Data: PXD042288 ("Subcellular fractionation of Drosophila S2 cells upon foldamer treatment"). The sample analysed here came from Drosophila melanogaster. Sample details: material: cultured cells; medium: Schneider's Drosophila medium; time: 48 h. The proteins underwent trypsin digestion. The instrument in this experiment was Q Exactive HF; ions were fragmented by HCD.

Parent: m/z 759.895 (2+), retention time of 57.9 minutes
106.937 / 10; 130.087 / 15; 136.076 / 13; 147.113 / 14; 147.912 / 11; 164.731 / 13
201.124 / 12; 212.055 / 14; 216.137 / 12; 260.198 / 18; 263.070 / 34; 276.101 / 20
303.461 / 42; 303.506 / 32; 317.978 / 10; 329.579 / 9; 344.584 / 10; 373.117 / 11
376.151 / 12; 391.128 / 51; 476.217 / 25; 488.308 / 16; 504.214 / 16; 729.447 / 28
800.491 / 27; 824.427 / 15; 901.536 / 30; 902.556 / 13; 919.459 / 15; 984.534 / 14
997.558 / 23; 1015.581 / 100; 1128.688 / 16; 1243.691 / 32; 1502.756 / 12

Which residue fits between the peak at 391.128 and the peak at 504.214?
The match is leucine or isoleucine (L/I): gap 113.086, residue mass 113.084.

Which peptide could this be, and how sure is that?
1. GAM(ox)DINTALQEVLK (near certain, 99%)

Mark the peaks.
- 130.087: y1-NH3
- 147.113: y1
- 260.198: y2
- 263.070: internal M(ox)D
- 276.101: b3
- 373.117: b4-H2O
- 391.128: b4
- 476.217: a5
- 488.308: y4
- 504.214: b5
- 729.447: y6
- 800.491: y7
- 901.536: y8
- 1015.581: y9
- 1243.691: y11

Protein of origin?
Small ribosomal subunit protein eS12 (RpS12, P80455), residues 17 to 30 (not unique: other genes encoding it, 1).

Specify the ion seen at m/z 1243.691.
m/z 1243.691 = y11; the last 11 residues (DINTALQEVLK), charge 1+.

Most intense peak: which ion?
Assignment for m/z 1015.581: y9, i.e. the last 9 residues (NTALQEVLK), charge 1+.